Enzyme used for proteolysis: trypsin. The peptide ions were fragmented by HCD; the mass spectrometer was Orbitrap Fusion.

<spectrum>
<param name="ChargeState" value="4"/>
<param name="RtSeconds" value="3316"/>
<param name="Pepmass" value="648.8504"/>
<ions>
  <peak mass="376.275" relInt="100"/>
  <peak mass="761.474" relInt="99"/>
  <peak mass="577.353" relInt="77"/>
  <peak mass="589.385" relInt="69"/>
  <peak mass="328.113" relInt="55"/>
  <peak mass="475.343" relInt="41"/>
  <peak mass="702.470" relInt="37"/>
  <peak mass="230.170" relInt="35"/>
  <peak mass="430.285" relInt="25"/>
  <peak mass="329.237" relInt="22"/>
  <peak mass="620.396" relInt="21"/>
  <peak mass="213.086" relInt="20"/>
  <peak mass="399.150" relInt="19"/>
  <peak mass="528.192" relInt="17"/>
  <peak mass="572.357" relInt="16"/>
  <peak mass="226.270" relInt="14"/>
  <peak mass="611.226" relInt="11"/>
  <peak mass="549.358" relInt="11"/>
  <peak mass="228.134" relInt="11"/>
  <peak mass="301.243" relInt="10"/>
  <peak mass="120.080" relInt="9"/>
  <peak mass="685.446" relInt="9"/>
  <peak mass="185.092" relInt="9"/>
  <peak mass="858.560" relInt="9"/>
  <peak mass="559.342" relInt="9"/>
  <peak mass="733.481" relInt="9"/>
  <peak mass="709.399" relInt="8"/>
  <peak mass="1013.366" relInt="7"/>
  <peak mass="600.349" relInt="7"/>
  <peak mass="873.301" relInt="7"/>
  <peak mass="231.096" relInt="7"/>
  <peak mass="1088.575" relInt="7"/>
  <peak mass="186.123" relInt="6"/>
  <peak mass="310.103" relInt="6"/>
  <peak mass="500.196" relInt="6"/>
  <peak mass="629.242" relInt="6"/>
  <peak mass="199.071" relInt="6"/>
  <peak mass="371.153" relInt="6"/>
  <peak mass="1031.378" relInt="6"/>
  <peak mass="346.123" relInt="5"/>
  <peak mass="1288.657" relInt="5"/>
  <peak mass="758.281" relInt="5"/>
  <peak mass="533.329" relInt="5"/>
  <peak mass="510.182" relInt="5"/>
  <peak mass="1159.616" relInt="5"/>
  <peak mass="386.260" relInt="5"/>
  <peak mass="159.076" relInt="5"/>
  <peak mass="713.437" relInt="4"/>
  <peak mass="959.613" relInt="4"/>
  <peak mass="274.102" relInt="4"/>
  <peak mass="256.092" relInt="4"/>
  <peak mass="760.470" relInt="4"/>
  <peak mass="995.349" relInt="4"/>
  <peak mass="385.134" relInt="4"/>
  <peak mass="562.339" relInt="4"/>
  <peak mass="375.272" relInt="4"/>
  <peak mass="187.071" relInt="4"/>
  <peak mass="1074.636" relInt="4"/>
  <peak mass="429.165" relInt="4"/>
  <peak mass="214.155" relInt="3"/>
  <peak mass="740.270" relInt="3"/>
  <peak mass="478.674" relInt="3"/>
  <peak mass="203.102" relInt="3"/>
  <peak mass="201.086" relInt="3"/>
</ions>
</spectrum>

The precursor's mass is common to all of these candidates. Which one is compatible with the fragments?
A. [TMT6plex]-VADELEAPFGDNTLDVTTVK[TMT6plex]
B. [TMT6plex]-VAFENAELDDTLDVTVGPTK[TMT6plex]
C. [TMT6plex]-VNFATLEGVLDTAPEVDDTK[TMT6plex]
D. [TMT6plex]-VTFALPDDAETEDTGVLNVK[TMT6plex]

D
A count of matched b and y ions gives 3 for A, 2 for B, 2 for C and 14 for D.

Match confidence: 99%
Identified fragments: 120.080 (imm. F), 159.076 (internal-TG), 185.092 (internal-PD-CO), 187.071 (internal-DA), 201.086 (internal-AE), 203.102 (internal-ET-CO), 213.086 (internal-PD), 228.134 (internal-LN), 230.170 (tag ion), 231.096 (internal-ET), 256.092 (internal-DTG-H2O), 274.102 (internal-DTG), 301.243 (a1), 328.113 (internal-PDD), 329.237 (b1), 346.123 (internal-TED), 376.275 (y1), 399.150 (internal-PDDA), 430.285 (b2), 475.343 (y2), 528.192 (internal-PDDAE), 549.358 (a3), 559.342 (b3-H2O), 572.357 (y3-NH3), 577.353 (b3), 589.385 (y3), 629.242 (internal-PDDAET), 685.446 (y4-NH3), 702.470 (y4), 733.481 (a5), 761.474 (b5), 858.560 (y6), 959.613 (y7), 1074.636 (y8), 1088.575 (b8), 1159.616 (b9), 1288.657 (b10)